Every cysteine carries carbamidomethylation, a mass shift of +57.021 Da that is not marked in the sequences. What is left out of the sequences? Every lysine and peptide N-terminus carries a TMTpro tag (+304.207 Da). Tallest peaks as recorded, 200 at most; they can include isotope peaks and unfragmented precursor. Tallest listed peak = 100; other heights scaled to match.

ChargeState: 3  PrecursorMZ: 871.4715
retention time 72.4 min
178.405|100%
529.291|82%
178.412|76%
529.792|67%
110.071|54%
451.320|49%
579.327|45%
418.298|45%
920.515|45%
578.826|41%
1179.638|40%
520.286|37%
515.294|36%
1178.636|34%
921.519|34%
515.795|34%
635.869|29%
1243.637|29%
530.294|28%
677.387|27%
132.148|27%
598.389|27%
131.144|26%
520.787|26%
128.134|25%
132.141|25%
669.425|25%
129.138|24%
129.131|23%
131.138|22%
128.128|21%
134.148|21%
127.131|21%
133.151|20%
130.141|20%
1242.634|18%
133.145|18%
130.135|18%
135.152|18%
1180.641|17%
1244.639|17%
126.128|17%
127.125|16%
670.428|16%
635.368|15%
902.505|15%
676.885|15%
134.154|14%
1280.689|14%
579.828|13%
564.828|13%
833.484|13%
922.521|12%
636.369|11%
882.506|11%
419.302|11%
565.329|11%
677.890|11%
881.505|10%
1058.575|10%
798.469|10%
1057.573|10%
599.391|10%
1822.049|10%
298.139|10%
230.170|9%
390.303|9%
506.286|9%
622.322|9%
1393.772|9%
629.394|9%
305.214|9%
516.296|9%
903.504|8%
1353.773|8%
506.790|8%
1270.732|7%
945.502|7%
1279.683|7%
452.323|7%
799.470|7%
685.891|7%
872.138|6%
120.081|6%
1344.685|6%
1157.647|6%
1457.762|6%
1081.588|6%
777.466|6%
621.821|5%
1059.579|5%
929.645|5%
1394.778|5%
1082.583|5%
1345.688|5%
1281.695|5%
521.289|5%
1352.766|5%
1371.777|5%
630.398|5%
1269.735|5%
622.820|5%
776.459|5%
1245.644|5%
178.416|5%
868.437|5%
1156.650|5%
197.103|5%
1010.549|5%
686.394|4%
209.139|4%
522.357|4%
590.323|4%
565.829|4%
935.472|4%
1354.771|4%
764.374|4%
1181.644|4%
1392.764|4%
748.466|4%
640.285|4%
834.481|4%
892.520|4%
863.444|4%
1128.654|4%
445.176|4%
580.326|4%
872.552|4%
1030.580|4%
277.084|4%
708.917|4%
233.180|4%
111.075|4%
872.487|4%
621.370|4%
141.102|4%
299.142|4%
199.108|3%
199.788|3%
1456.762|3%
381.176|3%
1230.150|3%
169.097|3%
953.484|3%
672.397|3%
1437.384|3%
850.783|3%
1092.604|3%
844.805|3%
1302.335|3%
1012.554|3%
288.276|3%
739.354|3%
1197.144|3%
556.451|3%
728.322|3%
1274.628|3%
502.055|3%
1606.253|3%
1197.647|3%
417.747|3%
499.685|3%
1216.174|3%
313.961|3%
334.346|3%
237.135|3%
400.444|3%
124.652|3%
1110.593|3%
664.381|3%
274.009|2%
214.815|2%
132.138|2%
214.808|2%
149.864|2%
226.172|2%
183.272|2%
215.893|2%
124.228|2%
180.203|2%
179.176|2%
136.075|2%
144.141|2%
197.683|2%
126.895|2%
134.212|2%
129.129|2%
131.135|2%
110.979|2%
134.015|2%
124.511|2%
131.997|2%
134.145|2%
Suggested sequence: LPNFGSHVLTPAEM(+15.99)EAFK (99%)
Mods: oxidation on M14; Chemical formula: C107[13C]14H188N24[15N]4O33S; Theoretical neutral mass: 2611.3965 Da; Mass error: -1.5 ppm; Share of listed intensity explained: 68%; Backbone bonds with an ion: 14 of 17; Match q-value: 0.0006; Species: Homo sapiens; Measured neutral mass: 2611.393 Da; Stretches of unproven order: P2-N3, P11-E13
Explained peaks: Imm-H = 110.071, Imm-H M+1 = 111.075, Imm-F = 120.081, reporter = 126.128, reporter = 127.125, reporter = 127.131, reporter = 128.128, reporter = 128.134, reporter = 129.129, reporter = 129.131, reporter = 129.138, reporter = 130.135, reporter = 130.141, reporter = 131.135, reporter = 131.138, reporter = 131.144, reporter = 132.138, reporter = 132.141, reporter = 132.148, reporter = 133.145, reporter = 133.151, reporter = 134.145, reporter = 134.148, reporter = 134.154, reporter = 135.152, internal-PA-CO = 141.102, internal-PA = 169.097, internal-TP = 199.108, internal-HV-CO = 209.139, internal-HV = 237.135, internal-EM(+15.99) = 277.084, internal-PAE = 298.139, internal-PAE M+1 = 299.142, tag ion = 305.214, a1 = 390.303, b1 = 418.298, b1 M+1 = 419.302, internal-PAEM(+15.99) = 445.176, y1 = 451.320, y1 M+1 = 452.323, b7-H2O++ = 520.286, b7-H2O++ M+1 = 520.787, b7-H2O++ M+2 = 521.289, b7++ = 529.291, b7++ M+1 = 529.792, b7++ M+2 = 530.294, b8++ = 578.826, b8++ M+1 = 579.327, b8++ M+2 = 579.828, b8++ M+3 = 580.326, y2 = 598.389, y2 M+1 = 599.391, y8++ = 621.821, b3 = 629.394, b3 M+1 = 630.398, b9++ = 635.368, internal-PNFGSH = 640.285, y3 = 669.425, y3 M+1 = 670.428, b10-H2O++ = 676.885, b10++ = 685.891, b10++ M+1 = 686.394, a4 = 748.466, b4 = 776.459, y4 = 798.469, y4 M+1 = 799.470, b5 = 833.484, b5 M+1 = 834.481, y5-CH4SO = 881.505, y5-CH4SO M+1 = 882.506, a6 = 892.520, b6-H2O = 902.505, b6-H2O M+1 = 903.504, b6 = 920.515, b6 M+1 = 921.519, b6 M+2 = 922.521, y5 = 945.502, y6-CH4SO = 1010.549, b7 = 1057.573, b7 M+1 = 1058.575, b7 M+2 = 1059.579, y7-CH4SO = 1081.588, y7-CH4SO M+1 = 1082.583, a8 = 1128.654, b8 = 1156.650, b8 M+1 = 1157.647, y8-CH4SO = 1178.636, y8-CH4SO M+1 = 1179.638, y8-CH4SO M+2 = 1180.641, y8-CH4SO M+3 = 1181.644, y8 = 1242.634, b9 = 1269.735, b9 M+1 = 1270.732, y9-CH4SO = 1279.683, b10-H2O = 1352.766, b10-H2O M+1 = 1353.773, b10-H2O M+2 = 1354.771, y10-CH4SO = 1392.764, y10 = 1456.762, y10 M+1 = 1457.762

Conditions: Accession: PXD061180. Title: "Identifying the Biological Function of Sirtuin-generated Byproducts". The sample was taken from Homo sapiens. Recorded for this sample: strain: HCT116; material: cell lysate; extract: soluble fraction after 48-58 °C heat gradient; multiplexed treatments: water control, O-acetyl-ADP-ribose, ADP-ribose, nicotinamide, NAD, AMP (1 mM each). Digestion was done with trypsin. Recorded with HCD fragmentation (instrument: Orbitrap Fusion Lumos).